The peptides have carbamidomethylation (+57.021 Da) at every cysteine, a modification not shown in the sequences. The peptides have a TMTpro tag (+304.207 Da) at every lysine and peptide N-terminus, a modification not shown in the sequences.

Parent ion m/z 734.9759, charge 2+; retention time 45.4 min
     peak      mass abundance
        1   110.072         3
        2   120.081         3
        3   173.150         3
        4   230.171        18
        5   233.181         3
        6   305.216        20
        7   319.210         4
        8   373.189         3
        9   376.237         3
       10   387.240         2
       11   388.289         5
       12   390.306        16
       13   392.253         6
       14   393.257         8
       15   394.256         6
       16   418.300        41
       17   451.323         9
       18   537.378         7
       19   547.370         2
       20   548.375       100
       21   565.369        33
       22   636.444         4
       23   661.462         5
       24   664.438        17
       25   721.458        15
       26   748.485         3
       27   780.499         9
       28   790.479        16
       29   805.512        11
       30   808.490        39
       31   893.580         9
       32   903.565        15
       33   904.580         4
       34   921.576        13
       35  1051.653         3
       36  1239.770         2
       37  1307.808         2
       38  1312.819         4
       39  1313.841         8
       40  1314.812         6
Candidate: LFVGSIPK, probability 99%
Modifications: only the fixed ones
Chemical formula: C58[13C]14H119N11[15N]4O16
Monoisotopic mass: 1467.9310 Da
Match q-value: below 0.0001
Precursor neutral mass: 1467.937 Da
Annotation: 451.323 -> y1, 548.375 -> y2, 661.462 -> y3, 748.485 -> y4, 805.512 -> y5, 904.580 -> y6, 1051.653 -> y7, 418.300 -> b1, 565.369 -> b2, 664.438 -> b3, 721.458 -> b4, 808.490 -> b5, 921.576 -> b6, 394.256 -> y5-18(2+), 790.479 -> b5-18, 903.565 -> b6-18, 390.306 -> a1, 537.378 -> a2, 636.444 -> a3, 780.499 -> a5, 893.580 -> a6, 120.081 -> Imm-F, 305.216 -> cleaved tag

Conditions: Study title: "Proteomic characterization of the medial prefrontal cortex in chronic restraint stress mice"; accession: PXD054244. The sample under study is from Mus musculus. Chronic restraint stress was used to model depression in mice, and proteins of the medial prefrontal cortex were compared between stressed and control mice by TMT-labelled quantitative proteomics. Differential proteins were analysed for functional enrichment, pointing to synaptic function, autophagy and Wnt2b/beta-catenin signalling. Recorded for this sample: material: medial prefrontal cortex. Enzymatic digestion was performed using trypsin. Data acquired on Orbitrap Fusion Lumos.